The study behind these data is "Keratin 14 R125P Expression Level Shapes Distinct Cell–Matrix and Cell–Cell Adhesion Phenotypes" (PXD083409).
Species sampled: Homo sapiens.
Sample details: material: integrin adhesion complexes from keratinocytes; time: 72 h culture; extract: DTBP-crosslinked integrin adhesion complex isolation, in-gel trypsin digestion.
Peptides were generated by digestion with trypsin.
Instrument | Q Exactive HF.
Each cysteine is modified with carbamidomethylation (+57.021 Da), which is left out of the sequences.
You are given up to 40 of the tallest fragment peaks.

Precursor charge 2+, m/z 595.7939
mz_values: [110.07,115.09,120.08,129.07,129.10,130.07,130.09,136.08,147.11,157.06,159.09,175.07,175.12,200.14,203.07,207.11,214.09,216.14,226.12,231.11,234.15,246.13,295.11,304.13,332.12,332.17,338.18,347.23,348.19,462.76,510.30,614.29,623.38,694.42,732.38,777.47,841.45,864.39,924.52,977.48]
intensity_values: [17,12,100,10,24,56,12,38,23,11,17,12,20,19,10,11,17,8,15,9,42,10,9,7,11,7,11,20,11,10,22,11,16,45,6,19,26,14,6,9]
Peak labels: 147.11 y1 +K | 234.15 y2 +S | 347.23 y3 +L | 510.30 y4 +Y | 623.38 y5 +L | 694.42 y6 +A | 841.45 y7 +M[Oxidation] | 203.07 b2 +N[Deamidated]S | 129.10 y1-H2O | 130.09 y1-NH3 | 216.14 y2-H2O | 924.52 y8-CH4SO | 332.12 b3-H2O | 175.07 a2 | 295.11 internal FM[Oxidation] | 332.17 internal M[Oxidation]AL | 348.19 internal ALY | 120.08 imm F | 136.08 imm Y
First choice: N[Deamidated]SFM[Oxidation]ALYLSK (0.98)
Elemental formula: C54H83N11O17S
Theoretical neutral mass: 1189.5689 Da
Mass error: +3.6 ppm
Share of listed intensity explained: 59%
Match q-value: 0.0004
Source protein: Laminin subunit alpha-3 (LAMA3, Q16787)
Location: 3032-3041
Neutral mass: 1189.573 Da
Order not shown by the fragments: N1-S2